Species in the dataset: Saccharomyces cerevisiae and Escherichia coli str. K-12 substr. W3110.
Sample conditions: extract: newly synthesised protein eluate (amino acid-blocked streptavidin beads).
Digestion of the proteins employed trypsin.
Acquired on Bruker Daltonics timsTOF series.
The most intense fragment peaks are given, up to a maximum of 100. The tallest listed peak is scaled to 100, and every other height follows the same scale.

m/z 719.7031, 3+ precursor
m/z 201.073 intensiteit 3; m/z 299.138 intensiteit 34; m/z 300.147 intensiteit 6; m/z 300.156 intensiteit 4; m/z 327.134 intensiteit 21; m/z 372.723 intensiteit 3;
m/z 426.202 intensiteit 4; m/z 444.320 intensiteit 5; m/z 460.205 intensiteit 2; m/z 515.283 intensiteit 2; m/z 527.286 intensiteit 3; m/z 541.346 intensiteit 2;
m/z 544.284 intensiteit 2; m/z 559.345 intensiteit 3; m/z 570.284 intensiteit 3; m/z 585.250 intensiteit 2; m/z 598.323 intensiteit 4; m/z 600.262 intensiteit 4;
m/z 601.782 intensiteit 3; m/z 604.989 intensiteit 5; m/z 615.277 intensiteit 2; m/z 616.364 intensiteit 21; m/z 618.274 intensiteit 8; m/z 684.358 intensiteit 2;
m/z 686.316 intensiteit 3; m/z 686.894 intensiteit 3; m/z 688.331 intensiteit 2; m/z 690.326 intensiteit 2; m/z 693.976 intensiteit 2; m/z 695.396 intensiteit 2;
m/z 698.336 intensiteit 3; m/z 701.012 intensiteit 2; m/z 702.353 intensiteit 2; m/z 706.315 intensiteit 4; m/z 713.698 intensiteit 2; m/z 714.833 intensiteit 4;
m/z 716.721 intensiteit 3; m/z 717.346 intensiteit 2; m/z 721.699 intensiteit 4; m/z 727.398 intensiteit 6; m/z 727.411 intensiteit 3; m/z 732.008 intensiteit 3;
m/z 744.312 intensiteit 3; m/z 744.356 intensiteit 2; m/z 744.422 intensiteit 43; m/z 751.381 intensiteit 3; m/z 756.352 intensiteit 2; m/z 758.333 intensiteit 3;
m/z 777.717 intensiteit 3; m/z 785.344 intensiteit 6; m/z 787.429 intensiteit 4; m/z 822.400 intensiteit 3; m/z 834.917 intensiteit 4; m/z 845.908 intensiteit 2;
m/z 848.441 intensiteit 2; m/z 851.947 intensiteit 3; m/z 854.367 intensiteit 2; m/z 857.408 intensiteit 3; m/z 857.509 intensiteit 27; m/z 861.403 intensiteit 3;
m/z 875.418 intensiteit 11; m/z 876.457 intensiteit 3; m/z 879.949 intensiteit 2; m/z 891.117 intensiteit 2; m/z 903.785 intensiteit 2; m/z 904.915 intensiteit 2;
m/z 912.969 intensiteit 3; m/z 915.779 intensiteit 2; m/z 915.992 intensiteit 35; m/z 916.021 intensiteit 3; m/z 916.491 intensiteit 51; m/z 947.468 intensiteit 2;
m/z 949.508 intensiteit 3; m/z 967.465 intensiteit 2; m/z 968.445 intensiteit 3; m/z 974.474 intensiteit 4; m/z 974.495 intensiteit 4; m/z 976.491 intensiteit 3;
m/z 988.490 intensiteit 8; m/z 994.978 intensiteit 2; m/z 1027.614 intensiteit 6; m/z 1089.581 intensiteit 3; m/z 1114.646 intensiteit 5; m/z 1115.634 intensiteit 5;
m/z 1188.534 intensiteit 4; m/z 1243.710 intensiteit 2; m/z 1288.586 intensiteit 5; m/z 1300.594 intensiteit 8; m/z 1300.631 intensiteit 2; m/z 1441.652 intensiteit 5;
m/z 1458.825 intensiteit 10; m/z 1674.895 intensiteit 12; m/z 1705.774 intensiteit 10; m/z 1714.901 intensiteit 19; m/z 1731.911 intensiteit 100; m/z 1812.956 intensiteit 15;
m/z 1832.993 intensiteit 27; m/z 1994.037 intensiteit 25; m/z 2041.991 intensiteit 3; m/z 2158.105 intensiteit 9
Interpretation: YYVGTDSKESGIIQGDLIAK (99%)
PTMs: none
Chemical formula: C96H153N23O33
Mass error: -5.9 ppm
Share of listed intensity explained: 64%
Cleavages seen: 14 of 19
Protein's organism: Escherichia coli
Neutral mass: 2156.087 Da
Termini: one end was not made by the enzyme
Order not fixed by the main ion series: S7-K8, G11-I12, L17-K20
Peak labels:
* 1731.911 = y17
* 916.491 = y18++ isotope
* 744.422 = y7
* 915.992 = y18++
* 299.138 = a2
* 857.509 = y8
* 1994.037 = y19
* 327.134 = b2
* 616.364 = y6
* 1714.901 = y17-NH3
* 1812.956 = y18-H2O
* 1674.895 = y16
* 1458.825 = y14
* 1300.594 = b12
* 1027.614 = y10
* 727.398 = y7-NH3
* 444.320 = y4
* 1114.646 = y11
* 426.202 = b3
* 787.429 = y15++
* 559.345 = y5
* 698.336 = b13-H2O++
* 372.723 = y7++
* 857.408 = b16++
* 460.205 = int DSKE
* 1243.710 = y12
* 585.250 = b11-H2O++
* 713.698 = parent-H2O+++